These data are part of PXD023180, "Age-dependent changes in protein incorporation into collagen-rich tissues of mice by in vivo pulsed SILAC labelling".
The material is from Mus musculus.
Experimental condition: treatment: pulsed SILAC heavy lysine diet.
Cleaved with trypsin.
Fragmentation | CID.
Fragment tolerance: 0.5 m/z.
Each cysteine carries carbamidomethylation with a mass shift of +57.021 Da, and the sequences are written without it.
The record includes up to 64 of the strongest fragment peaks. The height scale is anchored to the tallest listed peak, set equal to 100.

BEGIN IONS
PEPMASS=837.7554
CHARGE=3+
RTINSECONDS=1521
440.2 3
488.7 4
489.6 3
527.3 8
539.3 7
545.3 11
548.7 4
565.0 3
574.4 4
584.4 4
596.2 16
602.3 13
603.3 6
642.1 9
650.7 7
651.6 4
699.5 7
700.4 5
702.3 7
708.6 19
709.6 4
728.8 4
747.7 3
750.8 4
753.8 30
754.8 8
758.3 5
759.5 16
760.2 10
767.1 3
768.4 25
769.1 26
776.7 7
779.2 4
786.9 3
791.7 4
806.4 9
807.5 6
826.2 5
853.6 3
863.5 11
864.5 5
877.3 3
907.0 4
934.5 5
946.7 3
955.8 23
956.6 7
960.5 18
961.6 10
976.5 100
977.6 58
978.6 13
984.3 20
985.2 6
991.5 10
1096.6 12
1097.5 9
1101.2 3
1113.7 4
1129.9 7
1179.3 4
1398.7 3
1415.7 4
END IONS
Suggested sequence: GPVGPHGPPGKDGTSGHP[Oxidation]GPIGPP[Oxidation]GPR
Reliability: medium
Alternative assignments: none found
Explained peaks: y10 at 976.5, y10+i at 977.6, b17(2+) or a9 at 768.4, y20(2+) at 955.8, y21(2+) at 984.3, y15(2+) at 708.6, y6 at 596.2, b17-18(2+) at 759.5, b7 at 602.3, b12 at 1096.6, b6 at 545.3, y9 at 863.5, b12+i at 1097.5, y8 at 806.4, b6-18 at 527.3, y5 at 539.3, b7+i at 603.3, y8+i at 807.5, y9+i at 864.5, y25(2+) at 1179.3, y19(2+) at 907.0, b7-18 at 584.4, y15 at 1415.7, y11 at 1113.7, y23(2+) at 1101.2, b16 at 1398.7